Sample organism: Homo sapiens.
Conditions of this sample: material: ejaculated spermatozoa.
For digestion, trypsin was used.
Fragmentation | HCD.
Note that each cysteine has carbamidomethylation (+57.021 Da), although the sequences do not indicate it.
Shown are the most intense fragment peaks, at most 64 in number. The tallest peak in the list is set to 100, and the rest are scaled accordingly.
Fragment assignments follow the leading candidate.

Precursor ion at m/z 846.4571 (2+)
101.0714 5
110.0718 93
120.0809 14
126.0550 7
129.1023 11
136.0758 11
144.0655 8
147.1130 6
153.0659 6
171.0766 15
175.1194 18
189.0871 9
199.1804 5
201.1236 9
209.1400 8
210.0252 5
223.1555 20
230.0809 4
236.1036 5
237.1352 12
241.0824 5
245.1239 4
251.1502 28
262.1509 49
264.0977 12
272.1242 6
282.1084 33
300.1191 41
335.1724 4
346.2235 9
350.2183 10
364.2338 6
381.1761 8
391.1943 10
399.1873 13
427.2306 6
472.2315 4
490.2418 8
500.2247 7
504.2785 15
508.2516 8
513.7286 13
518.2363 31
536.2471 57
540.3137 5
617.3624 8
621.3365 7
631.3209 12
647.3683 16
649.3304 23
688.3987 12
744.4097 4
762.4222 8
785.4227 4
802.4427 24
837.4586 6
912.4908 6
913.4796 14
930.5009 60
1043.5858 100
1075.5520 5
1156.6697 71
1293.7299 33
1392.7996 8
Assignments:
101.0714 → imm. Q
110.0718 → imm. H
144.0655 → a1
175.1194 → y1
209.1400 → internal VH-CO
223.1555 → internal HL-CO
237.1352 → internal VH
245.1239 → y2-NH3
251.1502 → internal HL
262.1509 → y2
272.1242 → a2
282.1084 → b2-H2O
300.1191 → b2
350.2183 → internal VHL
364.2338 → internal HLI
381.1761 → b3-H2O
391.1943 → y3
399.1873 → b3
427.2306 → internal IQNA
504.2785 → y4
508.2516 → a4
518.2363 → b4-H2O
536.2471 → b4
617.3624 → y5
621.3365 → a5
631.3209 → b5-H2O
647.3683 → y11²⁺
649.3304 → b5
688.3987 → y6
744.4097 → b6-H2O
762.4222 → b6
785.4227 → y7-NH3
802.4427 → y7
837.4586 → parent-H2O²⁺
912.4908 → y8-H2O
913.4796 → y8-NH3
930.5009 → y8
1043.5858 → y9
1075.5520 → b9
1156.6697 → y10
1293.7299 → y11
1392.7996 → y12
Assignment: [+42.0106]-EQVHLIQNAIIESR (0.99)
Mods: acetylation on the N-terminus | Monoisotopic mass: 1690.9002 Da | Precursor mass error: -0.3 ppm | Explained intensity: 84% | Protein: Izumo sperm-egg fusion protein 4 (IZUMO4, Q1ZYL8) | Position in protein: 112-125 | Taxon: Homo sapiens | Residues the ladder does not order: E1-Q2